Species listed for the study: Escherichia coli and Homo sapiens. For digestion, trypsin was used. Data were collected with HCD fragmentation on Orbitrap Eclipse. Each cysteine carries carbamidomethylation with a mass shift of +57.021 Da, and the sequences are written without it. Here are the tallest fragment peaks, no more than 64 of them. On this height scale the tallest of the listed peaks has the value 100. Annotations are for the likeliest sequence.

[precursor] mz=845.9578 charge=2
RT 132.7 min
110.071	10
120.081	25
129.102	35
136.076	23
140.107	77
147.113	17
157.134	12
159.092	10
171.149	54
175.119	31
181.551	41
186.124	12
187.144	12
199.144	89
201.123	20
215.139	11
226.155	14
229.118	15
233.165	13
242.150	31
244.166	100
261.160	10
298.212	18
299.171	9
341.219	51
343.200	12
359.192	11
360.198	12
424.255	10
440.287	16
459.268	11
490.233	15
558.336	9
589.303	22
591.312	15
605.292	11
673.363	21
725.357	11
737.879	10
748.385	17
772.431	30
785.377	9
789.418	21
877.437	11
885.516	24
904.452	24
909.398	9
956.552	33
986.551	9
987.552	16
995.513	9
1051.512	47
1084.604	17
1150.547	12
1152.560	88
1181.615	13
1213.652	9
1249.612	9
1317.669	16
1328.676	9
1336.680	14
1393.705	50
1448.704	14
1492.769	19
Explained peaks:
120.081,imm(F)
129.102,y1-H2O
147.113,y1
171.149,a2
199.144,b2
201.123,int(SI)
226.155,y2-H2O
242.150,int(GK(prop))
244.166,y2
298.212,b3
341.219,int(VGK(prop))
343.200,int(GK(prop)T)
359.192,y3
440.287,int(VVGK(prop))
490.233,y4
589.303,y5
737.879,y13-H2O(2+)
789.418,y7
904.452,y8
1051.512,y9
1084.604,b10-H2O
1152.560,y10
1336.680,y11
1393.705,y12
1492.769,y13
Proposed peptides:
* VVVGK(prop)TFDSIVMDPK: 90%
Modified residues: propionylation on K5
Precursor error: -0.1 ppm
Share of listed intensity explained: 56%
Species: Homo sapiens
Neutral mass: 1689.901 Da